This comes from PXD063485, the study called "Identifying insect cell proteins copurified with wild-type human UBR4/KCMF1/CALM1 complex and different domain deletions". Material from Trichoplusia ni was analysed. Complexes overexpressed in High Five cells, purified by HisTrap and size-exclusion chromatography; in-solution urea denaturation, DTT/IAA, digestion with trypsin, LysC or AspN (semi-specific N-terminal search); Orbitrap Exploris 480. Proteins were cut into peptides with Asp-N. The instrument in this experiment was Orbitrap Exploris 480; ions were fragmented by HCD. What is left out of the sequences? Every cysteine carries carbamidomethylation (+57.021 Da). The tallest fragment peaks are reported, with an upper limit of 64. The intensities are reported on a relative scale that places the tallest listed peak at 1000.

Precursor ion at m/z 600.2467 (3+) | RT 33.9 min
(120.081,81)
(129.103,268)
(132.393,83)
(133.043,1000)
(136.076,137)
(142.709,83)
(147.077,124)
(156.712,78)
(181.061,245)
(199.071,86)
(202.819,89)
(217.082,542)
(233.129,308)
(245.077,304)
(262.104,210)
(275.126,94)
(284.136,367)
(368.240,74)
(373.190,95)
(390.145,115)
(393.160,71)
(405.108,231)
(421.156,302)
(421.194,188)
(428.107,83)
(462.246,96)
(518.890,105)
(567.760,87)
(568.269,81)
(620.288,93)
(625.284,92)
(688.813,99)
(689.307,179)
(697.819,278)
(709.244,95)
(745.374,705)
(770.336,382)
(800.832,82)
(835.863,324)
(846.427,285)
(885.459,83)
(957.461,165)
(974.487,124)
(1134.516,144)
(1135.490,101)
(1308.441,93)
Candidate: DECPYCQTPVQHHQ
Confidence: confident
Modifications: only the fixed ones | Formula: C74H107N23O26S2 | Error: -0.9 ppm | Share of listed intensity explained: 64% | Backbone bonds with an ion: 9 of 13 | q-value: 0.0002 | Protein's organism: Trichoplusia ni | Order not fixed by the main ion series: D1-E2, P4-Y5, P9-Q11
Matched peaks:
(120.081,81) "?"
(129.103,268) "?"
(132.393,83) "?"
(133.043,1000) "C(cam) immonium"
(136.076,137) "Y immonium"
(142.709,83) "?"
(147.077,124) "y1"
(156.712,78) "?"
(181.061,245) "?"
(199.071,86) "?"
(202.819,89) "?"
(217.082,542) "a2"
(233.129,308) "?"
(245.077,304) "b2"
(262.104,210) "?"
(275.126,94) "int HH"
(284.136,367) "y2"
(368.240,74) "?"
(373.190,95) "y6 2+"
(390.145,115) "int CQT"
(393.160,71) "?"
(405.108,231) "b3"
(421.156,302) "int CPY"
(421.194,188) "y3"
(428.107,83) "?"
(462.246,96) "int PVQH"
(518.890,105) "y12 3+"
(567.760,87) "y9 2+"
(568.269,81) "?"
(620.288,93) "?"
(625.284,92) "?"
(688.813,99) "y11-H2O 2+"
(689.307,179) "y11-NH3 2+"
(697.819,278) "y11 2+"
(709.244,95) "?"
(745.374,705) "y6"
(770.336,382) "?"
(800.832,82) "?"
(835.863,324) "?"
(846.427,285) "y7"
(885.459,83) "?"
(957.461,165) "y8-NH3"
(974.487,124) "y8"
(1134.516,144) "y9"
(1135.490,101) "?"
(1308.441,93) "?"